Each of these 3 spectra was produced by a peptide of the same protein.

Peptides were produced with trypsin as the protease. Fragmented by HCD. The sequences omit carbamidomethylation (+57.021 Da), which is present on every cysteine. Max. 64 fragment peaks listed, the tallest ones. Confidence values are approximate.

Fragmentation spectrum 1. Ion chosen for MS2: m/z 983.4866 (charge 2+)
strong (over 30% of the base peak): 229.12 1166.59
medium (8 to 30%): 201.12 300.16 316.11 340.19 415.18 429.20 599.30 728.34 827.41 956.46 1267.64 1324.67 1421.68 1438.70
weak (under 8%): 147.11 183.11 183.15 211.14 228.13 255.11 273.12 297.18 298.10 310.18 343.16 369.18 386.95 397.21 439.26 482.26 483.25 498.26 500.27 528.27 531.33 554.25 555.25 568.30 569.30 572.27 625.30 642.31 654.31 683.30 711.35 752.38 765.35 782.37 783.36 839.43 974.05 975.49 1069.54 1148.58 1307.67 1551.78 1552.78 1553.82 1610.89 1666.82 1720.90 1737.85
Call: VEADLNGTPIEVETTSYK
Confidence: 0.99
Matched peaks:
ion	m/z
y1+	147.11
internal PI-CO	183.15
a2+	201.12
internal PI	211.14
internal LN	228.13
b2+	229.12
internal NGT-H2O	255.11
internal NGT	273.12
internal EAD-H2O	298.10
b3+	300.16
y2+	310.18
internal EAD	316.11
internal PIE	340.19
internal DLN	343.16
y3+	397.21
b4+	415.18
internal EADL	429.20
internal PIEV	439.26
y4+	498.26
a5+	500.27
b5+	528.27
internal PIEVE	568.30
y5+	599.30
b6+	642.31
y6+	728.34
b8-H2O+	782.37
b8-NH3+	783.36
y7+	827.41
y8+	956.46
y9+	1069.54
y10-H2O+	1148.58
y10+	1166.59
y11+	1267.64
y12+	1324.67
y13-NH3+	1421.68
y13+	1438.70
y14+	1551.78
y14+ isotope	1552.78
y15+	1666.82
y16+	1737.85

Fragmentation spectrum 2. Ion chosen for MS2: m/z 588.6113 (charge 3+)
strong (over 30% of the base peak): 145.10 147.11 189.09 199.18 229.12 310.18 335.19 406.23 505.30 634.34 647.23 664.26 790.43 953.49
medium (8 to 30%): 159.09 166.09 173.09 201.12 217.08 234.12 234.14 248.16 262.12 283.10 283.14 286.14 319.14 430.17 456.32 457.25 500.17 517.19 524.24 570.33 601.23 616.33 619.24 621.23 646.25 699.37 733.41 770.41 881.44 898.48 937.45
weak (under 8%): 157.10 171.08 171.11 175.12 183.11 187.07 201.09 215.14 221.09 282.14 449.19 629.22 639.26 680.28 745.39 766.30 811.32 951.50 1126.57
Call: SEEGNFFYGVEVASTK
Confidence: 0.99
Matched peaks:
ion	m/z
y1+	147.11
internal GV	157.10
internal VA	171.11
internal EG	187.07
a2+	189.09
internal VE-CO	201.12
b2+	217.08
internal YG	221.09
internal VE	229.12
internal NF-CO	234.12
y2+	248.16
internal NF	262.12
internal GVE	286.14
internal GNF	319.14
y3+	335.19
y4+	406.23
b5-NH3+	500.17
y5+	505.30
b5+	517.19
y6-H2O+	616.33
y6+	634.34
b6-H2O+	646.25
b6-NH3+	647.23
b6+	664.26
y7+	733.41
y8+	790.43
b7+	811.32
y9+	953.49

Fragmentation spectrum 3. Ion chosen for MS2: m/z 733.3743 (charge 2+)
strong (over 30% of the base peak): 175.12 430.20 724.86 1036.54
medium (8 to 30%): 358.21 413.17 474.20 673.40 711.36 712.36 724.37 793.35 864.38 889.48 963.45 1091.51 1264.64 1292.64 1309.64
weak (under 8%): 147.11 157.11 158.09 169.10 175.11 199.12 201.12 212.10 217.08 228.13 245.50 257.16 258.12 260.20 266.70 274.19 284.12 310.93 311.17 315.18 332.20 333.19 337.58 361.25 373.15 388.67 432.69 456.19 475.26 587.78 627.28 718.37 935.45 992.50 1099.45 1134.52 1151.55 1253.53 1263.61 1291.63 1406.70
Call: RSADFSEAVQTVR
Confidence: 0.99
Matched peaks:
ion	m/z
y1-H2O+	157.11
y1-NH3+	158.09
y1+	175.12
internal TV	201.12
internal SE	217.08
internal VQ	228.13
y2-NH3+	257.16
y2+	274.19
b3+	315.18
y3-NH3+	358.21
b7-NH3++	388.67
b4-NH3+	413.17
b4+	430.20
b8++	432.69
b11-H2O++	587.78
y6+	673.40
prec-H2O++	724.37
prec-NH3++	724.86
b7+	793.35
b8+	864.38
y8+	889.48
b9+	963.45
y9+	1036.54
b10+	1091.51
y10+	1151.55
b12+	1291.63
y12+	1309.64

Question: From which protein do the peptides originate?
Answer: Major outer membrane protein (Bd0427, Q6MQN4, Bdellovibrio bacteriovorus).

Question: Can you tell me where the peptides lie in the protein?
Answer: RSADFSEAVQTVR (89-101), VEADLNGTPIEVETTSYK (216-233), SEEGNFFYGVEVASTK (243-258).

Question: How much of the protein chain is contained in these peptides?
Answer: The protein has 353 residues and they cover 47 of them (13%).